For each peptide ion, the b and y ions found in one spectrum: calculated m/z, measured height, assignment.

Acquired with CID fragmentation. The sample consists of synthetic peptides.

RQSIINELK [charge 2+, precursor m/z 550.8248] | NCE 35
243.145 (20)[b4^2] 260.197 (323)[y2] 285.167 (14)[b2] 299.687 (7)[b5^2] 356.709 (25)[b6^2]
372.199 (15)[b3] 389.239 (19)[y3] 421.230 (102)[b7^2] 477.772 (4)[b8^2] 485.283 (95)[b4]
503.282 (68)[y4] 598.367 (215)[b5] 616.366 (37)[y5] 712.410 (140)[b6] 729.451 (16)[y6]
816.483 (21)[y7] 841.453 (999)[b7] 944.541 (38)[y8] 954.537 (453)[b8]

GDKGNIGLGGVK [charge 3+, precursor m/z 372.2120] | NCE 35
147.113 (17)[y1] 173.056 (35)[b2] 179.590 (1)[b4^2] 180.616 (19)[y4^2] 237.158 (111)[y5^2]
246.181 (7)[y2] 265.668 (204)[y6^2] 293.153 (352)[b6^2] 301.151 (27)[b3] 303.203 (103)[y3]
321.664 (360)[b7^2] 322.211 (360)[y7^2] 358.172 (32)[b4] 360.224 (999)[y4] 378.206 (26)[b8^2]
379.232 (4)[y8^2] 406.717 (53)[b9^2] 407.743 (10)[y9^2] 435.227 (11)[b10^2] 472.215 (252)[b5]
473.308 (537)[y5] 484.762 (35)[b11^2] 529.304 (86)[y11^2] 530.330 (781)[y6] 585.299 (156)[b6]
642.321 (171)[b7] 643.414 (69)[y7] 755.405 (3)[b8] 757.457 (1)[y8]

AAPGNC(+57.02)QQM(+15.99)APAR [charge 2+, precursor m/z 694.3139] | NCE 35
343.209 (21)[y3] 411.199 (5)[b5] 414.246 (12)[y4] 546.240 (11)[y9^2] 561.281 (12)[y5]
571.229 (5)[b6] 623.277 (999)[y11^2] 658.795 (12)[y12^2] 689.340 (2)[y6] 817.398 (7)[y7]
827.346 (4)[b8] 974.382 (9)[b9] 977.429 (8)[y8] 1045.419 (19)[b10] 1091.472 (4)[y9]
1148.494 (3)[y10] 1213.509 (5)[b12] 1245.546 (3)[y11]

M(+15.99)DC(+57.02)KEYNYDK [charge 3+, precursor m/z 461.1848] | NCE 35
147.113 (51)[y1] 213.105 (10)[y3^2] 262.140 (65)[y2] 263.070 (92)[b2] 270.127 (32)[y4^2]
276.101 (20)[b4^2] 340.623 (69)[b5^2] 351.658 (151)[y5^2] 416.180 (96)[y6^2] 422.154 (107)[b6^2]
423.100 (113)[b3] 425.203 (999)[y3] 479.176 (62)[b7^2] 480.227 (91)[y7^2] 539.246 (411)[y4]
560.242 (781)[y8^2] 560.707 (781)[b8^2] 617.756 (558)[y9^2] 618.221 (558)[b9^2] 680.238 (99)[b5]
702.309 (152)[y5] 831.352 (43)[y6] 843.301 (36)[b6] 957.344 (18)[b7] 959.447 (5)[y7]
1119.478 (1)[y8]

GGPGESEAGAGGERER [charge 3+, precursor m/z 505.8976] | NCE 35
175.119 (13)[y1] 212.103 (14)[b3] 230.635 (6)[y3^2] 269.124 (54)[b4] 295.156 (9)[y4^2]
304.162 (2)[y2] 352.178 (26)[y6^2] 387.696 (11)[y7^2] 398.167 (121)[b5] 416.207 (65)[y8^2]
451.726 (112)[y9^2] 460.263 (7)[y3] 485.199 (59)[b6] 516.247 (145)[y10^2] 559.763 (999)[y11^2]
589.305 (3)[y4] 606.766 (8)[b14^2] 614.242 (35)[b7] 624.284 (354)[y12^2] 646.327 (8)[y5]
652.795 (453)[y13^2] 671.287 (42)[b15^2] 685.279 (14)[b8] 701.321 (145)[y14^2] 703.348 (6)[y6]
729.832 (3)[y15^2] 742.300 (3)[b9] 813.337 (2)[b10] 870.359 (2)[b11] 902.444 (1)[y9]
1056.423 (1)[b13]